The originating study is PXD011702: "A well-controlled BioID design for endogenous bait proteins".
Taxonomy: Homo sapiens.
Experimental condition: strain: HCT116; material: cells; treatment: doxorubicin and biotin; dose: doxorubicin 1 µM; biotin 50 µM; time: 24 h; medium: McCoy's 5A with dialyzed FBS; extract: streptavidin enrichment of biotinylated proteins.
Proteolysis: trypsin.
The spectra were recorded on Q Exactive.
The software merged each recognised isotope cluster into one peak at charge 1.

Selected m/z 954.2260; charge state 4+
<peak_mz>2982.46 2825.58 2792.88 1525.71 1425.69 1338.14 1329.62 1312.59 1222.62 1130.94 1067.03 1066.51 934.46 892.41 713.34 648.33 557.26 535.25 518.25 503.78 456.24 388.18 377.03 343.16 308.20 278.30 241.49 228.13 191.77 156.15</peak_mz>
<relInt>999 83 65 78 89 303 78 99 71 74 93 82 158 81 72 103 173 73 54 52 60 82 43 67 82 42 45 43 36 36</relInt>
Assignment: STQAFLPSPPLPSDMLTYTELVLDDQGQLVHMNR
ID confidence: 0.90
Precursor error: -0.1 ppm
Backbone bonds with an ion: 10 of 33
Source protein: Acetyl-CoA carboxylase 1 (ACACA, Q13085)
Protein positions: 1617-1650
Taxon: Homo sapiens
Measured neutral mass: 3812.875 Da
Termini: one end was not made by the enzyme
Stretches of unproven order: S1-A4, P7-S8, P9-L11, P12-L16, T17-Y18, T19-V22, D24-V30, H31-R34
Peak labels:
m/z 557.26: y4
m/z 1312.59: y11
m/z 1425.69: y12 +L
m/z 713.34: y12++
m/z 934.46: y16++
m/z 1066.51: y18++ +TY
m/z 1338.14: y23++
m/z 892.41: y23+++
m/z 2982.46: y26 +PPL
m/z 388.18: b4
m/z 535.25: b5 +F
m/z 648.33: b6 +L
m/z 1329.62: y23-NH3++
m/z 308.20: internal PPL